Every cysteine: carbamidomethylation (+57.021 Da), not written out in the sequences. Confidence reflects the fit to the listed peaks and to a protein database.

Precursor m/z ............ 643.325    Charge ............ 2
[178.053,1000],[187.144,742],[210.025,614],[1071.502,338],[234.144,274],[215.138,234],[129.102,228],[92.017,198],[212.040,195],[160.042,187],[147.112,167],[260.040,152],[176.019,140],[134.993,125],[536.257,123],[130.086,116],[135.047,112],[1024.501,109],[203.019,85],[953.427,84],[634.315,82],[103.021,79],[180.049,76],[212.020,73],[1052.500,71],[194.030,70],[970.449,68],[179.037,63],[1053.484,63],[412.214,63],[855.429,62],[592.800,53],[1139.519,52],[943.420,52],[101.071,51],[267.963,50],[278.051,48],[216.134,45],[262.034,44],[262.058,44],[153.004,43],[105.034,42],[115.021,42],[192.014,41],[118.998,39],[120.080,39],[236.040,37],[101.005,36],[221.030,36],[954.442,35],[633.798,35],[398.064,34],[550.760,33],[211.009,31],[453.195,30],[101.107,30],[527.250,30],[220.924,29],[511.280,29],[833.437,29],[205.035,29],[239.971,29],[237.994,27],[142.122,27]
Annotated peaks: none
Potential peptides: not identified
Precursor neutral mass: 1284.635 Da

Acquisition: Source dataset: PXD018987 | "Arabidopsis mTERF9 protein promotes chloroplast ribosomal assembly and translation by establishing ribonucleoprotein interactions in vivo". Species sampled: Arabidopsis thaliana. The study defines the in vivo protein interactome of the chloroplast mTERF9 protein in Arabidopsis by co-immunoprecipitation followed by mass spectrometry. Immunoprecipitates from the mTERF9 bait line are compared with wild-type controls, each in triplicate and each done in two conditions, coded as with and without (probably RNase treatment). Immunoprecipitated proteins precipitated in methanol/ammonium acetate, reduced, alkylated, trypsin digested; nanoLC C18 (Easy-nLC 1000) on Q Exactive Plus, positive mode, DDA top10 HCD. Peptides were generated by digestion with trypsin.